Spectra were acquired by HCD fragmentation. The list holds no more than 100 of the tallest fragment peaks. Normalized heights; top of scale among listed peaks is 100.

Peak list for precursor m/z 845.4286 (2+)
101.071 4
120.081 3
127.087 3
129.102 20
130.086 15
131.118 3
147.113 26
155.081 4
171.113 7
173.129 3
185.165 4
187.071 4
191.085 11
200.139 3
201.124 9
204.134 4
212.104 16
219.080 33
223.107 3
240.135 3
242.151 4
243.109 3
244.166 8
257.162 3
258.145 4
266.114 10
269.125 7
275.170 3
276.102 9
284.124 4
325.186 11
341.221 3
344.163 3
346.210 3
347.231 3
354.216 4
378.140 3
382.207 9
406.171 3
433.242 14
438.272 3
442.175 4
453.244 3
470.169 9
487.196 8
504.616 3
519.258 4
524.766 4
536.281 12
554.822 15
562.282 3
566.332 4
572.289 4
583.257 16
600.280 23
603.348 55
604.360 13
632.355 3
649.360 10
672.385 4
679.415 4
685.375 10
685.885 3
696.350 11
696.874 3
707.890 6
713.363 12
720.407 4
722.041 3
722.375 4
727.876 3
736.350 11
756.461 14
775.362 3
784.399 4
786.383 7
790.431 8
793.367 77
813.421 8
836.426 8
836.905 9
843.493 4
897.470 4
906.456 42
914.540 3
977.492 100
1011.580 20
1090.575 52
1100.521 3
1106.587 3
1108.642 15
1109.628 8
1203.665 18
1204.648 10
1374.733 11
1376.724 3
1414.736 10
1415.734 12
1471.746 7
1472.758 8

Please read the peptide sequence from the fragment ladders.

The precursor sits at m/z 845.4286 with charge 2+, so the neutral mass is 1688.843 Da.

y series, reading in from the C-terminus, initial value water plus a proton (19.018):
y1 147.113: +128.095 = K
y2 275.170: +128.057 = Q
y3 346.210: +71.040 = A
y4 433.242: +87.032 = S
y5 562.282: +129.040 = E
y7 736.350: +174.068 = a gap consistent with S + S
y8 793.367: +57.017 = G
y9 906.456: +113.089 = L/I
y10 977.492: +71.036 = A
y11 1090.575: +113.083 = L/I
y12 1203.665: +113.090 = L/I
Gap from the last y ion to MH+: 486.18 = an open gap

b series, N-terminal residue first, counted from a proton (1.007):
b2 219.080: +218.073 = a gap (could be A + M(+15.99), or M + S, in either order)
b3 276.102: +57.022 = G
b5 487.196: +211.094 = a gap (could be N + P, in either order)
b6 600.280: +113.084 = L/I
b7 713.363: +113.083 = L/I
b8 784.399: +71.036 = A
b9 897.470: +113.071 = L/I

Together the steps give [218.073 Da]G[211.094 Da]LLALG[174.068 Da]ESAQK, with each open stretch written as its mass. Leu and Ile weigh the same, so both are written L.

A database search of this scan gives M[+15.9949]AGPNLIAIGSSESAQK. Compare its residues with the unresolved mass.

The gap of 218.073 is M[+15.9949]A, calculated 218.073.
The gap of 211.094 is PN, calculated 211.096.
The gap of 174.068 is SS, calculated 174.064.
Its calculated mass is 1688.840 Da, and the precursor gives 1688.843.

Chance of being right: 99%
Ions assigned: 147.11 = y1; 275.17 = y2; 346.21 = y3; 433.24 = y4; 562.28 = y5; 736.35 = y7; 793.37 = y8; 906.46 = y9; 977.49 = y10; 1090.58 = y11; 1203.67 = y12; 1414.74 = y14; 707.89 = y14++; 1471.75 = y15; 219.08 = b2; 276.10 = b3; 487.20 = b5; 600.28 = b6; 713.36 = b7; 784.40 = b8; 897.47 = b9; 129.10 = y1-H2O; 130.09 = y1-NH3; 257.16 = y2-H2O; 258.15 = y2-NH3; 775.36 = y8-H2O; 727.88 = y15-NH3++; 155.08 = b2-CH4SO; 212.10 = b3-CH4SO; 470.17 = b5-NH3; 536.28 = b6-CH4SO; 583.26 = b6-NH3; 696.35 = b7-NH3; 720.41 = b8-CH4SO; 191.09 = a2; 572.29 = a6; 836.43 = parent-H2O++; 836.91 = parent-NH3++; 171.11 = internal-IG; 242.15 = internal-AIG; 269.13 = internal-GPN; 325.19 = internal-PNL; 341.22 = internal-NLI; 382.21 = internal-GPNL; 438.27 = internal-PNLI; 101.07 = imm Q; 1415.73 = y14 13C; 1472.76 = y15 13C